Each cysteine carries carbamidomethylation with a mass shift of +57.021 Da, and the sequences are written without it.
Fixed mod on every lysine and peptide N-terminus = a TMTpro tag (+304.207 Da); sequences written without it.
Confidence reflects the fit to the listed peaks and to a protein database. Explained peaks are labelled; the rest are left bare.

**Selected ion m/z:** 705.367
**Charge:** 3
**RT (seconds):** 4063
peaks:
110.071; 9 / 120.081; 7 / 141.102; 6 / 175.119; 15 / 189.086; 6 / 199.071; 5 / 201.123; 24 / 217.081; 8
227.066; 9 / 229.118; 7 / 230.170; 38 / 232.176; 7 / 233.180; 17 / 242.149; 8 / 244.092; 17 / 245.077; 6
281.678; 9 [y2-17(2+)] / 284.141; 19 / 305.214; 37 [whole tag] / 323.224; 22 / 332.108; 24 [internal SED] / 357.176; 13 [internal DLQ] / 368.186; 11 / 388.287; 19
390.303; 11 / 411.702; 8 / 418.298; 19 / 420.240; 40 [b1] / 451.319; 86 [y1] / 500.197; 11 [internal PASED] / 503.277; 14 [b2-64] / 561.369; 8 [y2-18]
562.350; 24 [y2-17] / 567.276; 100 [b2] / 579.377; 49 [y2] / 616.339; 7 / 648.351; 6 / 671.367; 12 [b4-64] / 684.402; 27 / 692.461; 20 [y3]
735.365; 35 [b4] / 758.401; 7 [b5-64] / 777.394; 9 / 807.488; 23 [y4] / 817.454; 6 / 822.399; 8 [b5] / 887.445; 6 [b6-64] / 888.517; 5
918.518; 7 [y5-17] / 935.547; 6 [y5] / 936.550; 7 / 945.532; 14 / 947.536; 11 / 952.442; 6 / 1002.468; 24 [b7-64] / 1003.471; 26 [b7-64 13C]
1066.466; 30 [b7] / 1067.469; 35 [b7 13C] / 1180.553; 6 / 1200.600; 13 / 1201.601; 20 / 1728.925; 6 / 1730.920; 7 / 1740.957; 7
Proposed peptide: DM[+15.9949]PASEDLQDLQK
Match probability: 99%
Close rivals: none
Modifications: oxidation on M2
Intensity explained: 59%
Bond coverage: 10 of 12
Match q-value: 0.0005
Neutral mass: 2113.079 Da

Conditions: Origin (species): Homo sapiens. Cleaved with trypsin. Mass spectrometer: Orbitrap Exploris 480. Fragmentation method: HCD.